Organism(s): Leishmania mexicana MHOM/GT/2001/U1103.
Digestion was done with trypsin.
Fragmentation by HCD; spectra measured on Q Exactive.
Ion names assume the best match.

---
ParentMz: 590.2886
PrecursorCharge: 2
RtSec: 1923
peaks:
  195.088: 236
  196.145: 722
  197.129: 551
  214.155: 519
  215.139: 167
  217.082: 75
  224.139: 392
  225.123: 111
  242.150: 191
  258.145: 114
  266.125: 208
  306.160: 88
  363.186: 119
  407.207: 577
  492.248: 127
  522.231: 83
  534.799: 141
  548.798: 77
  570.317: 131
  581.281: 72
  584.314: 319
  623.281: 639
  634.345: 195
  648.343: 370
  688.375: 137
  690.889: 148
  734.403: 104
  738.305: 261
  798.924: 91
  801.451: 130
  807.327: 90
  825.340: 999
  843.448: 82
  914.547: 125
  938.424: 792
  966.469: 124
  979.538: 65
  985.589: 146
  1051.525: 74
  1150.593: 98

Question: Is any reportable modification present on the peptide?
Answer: No, there is none to report.

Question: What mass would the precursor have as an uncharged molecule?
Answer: A neutral mass of 1178.563 Da follows from (m/z − 1.00728) × 2.

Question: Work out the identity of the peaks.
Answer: 306.160 y2, 407.207 y3, 522.231 y4, 623.281 y5, 738.305 y6, 825.340 y7, 938.424 y8, 242.150 b2, 807.327 y7-H2O, 224.139 b2-H2O, 225.123 b2-NH3, 214.155 a2, 581.281 precursor-H2O 2+, 217.082 DT internal

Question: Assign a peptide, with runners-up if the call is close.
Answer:
  QLISDTDTMR | 99%